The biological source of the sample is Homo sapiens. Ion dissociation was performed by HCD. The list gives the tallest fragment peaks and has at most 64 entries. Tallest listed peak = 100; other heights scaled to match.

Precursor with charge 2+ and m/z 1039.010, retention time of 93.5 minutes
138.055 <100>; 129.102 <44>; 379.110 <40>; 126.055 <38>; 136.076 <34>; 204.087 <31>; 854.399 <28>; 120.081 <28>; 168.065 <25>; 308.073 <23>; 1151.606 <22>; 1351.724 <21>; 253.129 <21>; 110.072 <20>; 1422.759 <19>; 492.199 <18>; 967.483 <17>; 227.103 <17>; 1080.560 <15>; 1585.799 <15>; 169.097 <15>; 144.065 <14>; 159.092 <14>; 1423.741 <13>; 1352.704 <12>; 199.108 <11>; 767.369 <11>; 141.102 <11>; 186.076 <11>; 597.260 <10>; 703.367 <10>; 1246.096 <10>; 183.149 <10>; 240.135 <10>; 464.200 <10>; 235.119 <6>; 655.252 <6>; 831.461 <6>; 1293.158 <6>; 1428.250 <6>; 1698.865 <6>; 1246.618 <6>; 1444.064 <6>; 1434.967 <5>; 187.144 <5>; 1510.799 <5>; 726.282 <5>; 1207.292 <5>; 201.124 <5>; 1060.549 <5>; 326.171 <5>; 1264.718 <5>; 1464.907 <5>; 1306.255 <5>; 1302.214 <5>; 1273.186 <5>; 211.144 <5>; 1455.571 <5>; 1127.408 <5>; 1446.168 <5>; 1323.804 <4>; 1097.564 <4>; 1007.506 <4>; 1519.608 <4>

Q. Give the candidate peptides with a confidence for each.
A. M[+15.9949]C[+57.0215]ALYASLALLSGLSQEPH (confidence 99%)

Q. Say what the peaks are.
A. 110.072: imm H, 136.076: imm Y, 235.119: y2-H2O, 253.129: y2, 308.073: b2, 379.110: b3, 464.200: a4, 492.199: b4, 597.260: y5, 655.252: b5, 703.367: y14-NH3++, 726.282: b6, 767.369: y7, 854.399: y8, 967.483: y9, 1080.560: y10, 1151.606: y11, 1351.724: y13, 1422.759: y14, 1585.799: y15

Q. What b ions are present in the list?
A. b2, b3, b4, b5 and b6.

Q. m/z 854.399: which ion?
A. m/z 854.399 represents y8, namely the last 8 residues (SGLSQEPH), charge 1+.

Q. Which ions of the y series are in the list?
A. y2, y5, y7, y8, y9, y10, y11, y13, y14 and y15.

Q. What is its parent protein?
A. Gasdermin-D (GSDMD, P57764), residues 466 to 484.